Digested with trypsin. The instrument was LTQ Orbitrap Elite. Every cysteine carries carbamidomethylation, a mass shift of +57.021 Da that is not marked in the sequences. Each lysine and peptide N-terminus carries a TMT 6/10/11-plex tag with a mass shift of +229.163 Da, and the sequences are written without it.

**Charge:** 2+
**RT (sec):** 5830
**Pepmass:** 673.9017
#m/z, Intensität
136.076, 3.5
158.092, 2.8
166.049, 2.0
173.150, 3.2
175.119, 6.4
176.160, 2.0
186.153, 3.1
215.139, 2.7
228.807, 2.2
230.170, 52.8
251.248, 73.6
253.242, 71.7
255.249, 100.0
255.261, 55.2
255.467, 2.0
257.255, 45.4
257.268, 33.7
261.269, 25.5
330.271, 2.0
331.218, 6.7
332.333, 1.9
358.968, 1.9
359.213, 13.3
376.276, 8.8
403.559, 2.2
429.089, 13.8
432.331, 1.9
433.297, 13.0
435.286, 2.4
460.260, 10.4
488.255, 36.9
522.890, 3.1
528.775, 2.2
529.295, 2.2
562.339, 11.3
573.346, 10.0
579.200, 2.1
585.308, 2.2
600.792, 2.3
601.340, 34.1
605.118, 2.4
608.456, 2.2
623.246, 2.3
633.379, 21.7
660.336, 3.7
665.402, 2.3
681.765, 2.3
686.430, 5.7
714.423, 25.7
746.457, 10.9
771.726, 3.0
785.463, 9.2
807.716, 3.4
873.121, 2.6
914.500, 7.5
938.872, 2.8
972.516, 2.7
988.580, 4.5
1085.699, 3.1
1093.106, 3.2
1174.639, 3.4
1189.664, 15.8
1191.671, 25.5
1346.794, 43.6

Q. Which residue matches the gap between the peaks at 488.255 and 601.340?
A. Gap 113.085: leucine or isoleucine (L/I), residue mass 113.084.

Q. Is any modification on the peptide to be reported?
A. The answer is no.

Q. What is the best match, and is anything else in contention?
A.
  EELLAEGK [0.99]

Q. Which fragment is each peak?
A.
- 376.276: y1+ +K
- 433.297: y2+ +G
- 562.339: y3+ +E
- 633.379: y4+ +A
- 746.457: y5+ +L
- 988.580: y7+ +EL
- 359.213: b1+ +E
- 488.255: b2+ +E
- 601.340: b3+ +L
- 714.423: b4+ +L
- 785.463: b5+ +A
- 914.500: b6+ +E
- 331.218: a1+
- 460.260: a2+
- 573.346: a3+
- 686.430: a4+
- 1346.794: parent+
- 230.170: cleaved tag